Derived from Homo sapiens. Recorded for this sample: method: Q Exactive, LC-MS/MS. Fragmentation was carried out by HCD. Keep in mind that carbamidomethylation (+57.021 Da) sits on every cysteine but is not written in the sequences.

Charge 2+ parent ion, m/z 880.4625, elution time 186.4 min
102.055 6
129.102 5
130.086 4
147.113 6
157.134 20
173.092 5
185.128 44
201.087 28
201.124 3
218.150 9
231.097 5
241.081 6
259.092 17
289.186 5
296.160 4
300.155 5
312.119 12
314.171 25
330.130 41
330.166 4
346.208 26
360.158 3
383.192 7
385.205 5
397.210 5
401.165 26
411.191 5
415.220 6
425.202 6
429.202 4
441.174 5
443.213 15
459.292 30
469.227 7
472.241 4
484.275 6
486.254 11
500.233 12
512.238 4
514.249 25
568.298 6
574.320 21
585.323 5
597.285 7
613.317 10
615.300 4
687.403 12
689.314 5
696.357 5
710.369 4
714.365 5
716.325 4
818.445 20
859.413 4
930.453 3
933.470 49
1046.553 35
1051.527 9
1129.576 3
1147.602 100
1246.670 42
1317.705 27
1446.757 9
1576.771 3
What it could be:
  LAEEAVTLDMLDLGAAK	confident, 99%
Chemical formula: C76H130N18O27S
Theoretical neutral mass: 1758.9074 Da
Precursor error: +1.8 ppm
Bonds covered: 15 of 16
Protein match: ATP synthase F(1) complex subunit delta, mitochondrial (ATP5F1D, P30049)
Location: 115-131
Measured neutral mass: 1758.910 Da
What each peak is: 102.055 = immonium E, 129.102 = y1-H2O, 130.086 = y1-NH3, 147.113 = y1, 157.134 = a2, 173.092 = internal AE-CO, 185.128 = b2, 201.087 = internal AE, 201.124 = y2-NH3, 218.150 = y2, 231.097 = internal EE-CO, 241.081 = internal EE-H2O, 259.092 = internal EE, 289.186 = y3, 296.160 = b3-H2O, 300.155 = internal EAV, 312.119 = internal AEE-H2O, 314.171 = b3, 330.130 = internal AEE, 330.166 = internal TLD, 346.208 = y4, 360.158 = internal LDM, 401.165 = internal AEEA, 415.220 = a4, 425.202 = b4-H2O, 443.213 = b4, 459.292 = y5, 486.254 = a5, 514.249 = b5, 574.320 = y6, 585.323 = a6, 613.317 = b6, 687.403 = y7, 696.357 = b7-H2O, 714.365 = b7, 818.445 = y8, 933.470 = y9, 1046.553 = y10, 1147.602 = y11, 1246.670 = y12, 1317.705 = y13, 1446.757 = y14